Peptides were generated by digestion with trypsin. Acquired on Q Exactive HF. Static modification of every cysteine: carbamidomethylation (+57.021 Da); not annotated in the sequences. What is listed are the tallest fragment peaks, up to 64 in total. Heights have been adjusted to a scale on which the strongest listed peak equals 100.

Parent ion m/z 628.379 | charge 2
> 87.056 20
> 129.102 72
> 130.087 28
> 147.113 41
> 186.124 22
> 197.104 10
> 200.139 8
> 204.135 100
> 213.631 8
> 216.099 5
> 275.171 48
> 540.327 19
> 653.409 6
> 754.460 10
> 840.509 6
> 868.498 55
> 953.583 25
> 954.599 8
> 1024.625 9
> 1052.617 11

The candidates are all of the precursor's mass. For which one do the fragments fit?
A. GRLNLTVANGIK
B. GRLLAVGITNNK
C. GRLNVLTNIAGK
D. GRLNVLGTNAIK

(C)

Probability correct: 0.99
Fragment ions: 204.135 y2; 129.102 y1-H2O; 868.498 b8; 275.171 y3; 147.113 y1; 130.087 y1-NH3; 186.124 y2-H2O; 87.056 imm(N); 540.327 b5; 1052.617 b10; 754.460 b7; 197.104 b2-NH3; 1024.625 y10-H2O; 653.409 b6; 840.509 a8; 216.099 internal TN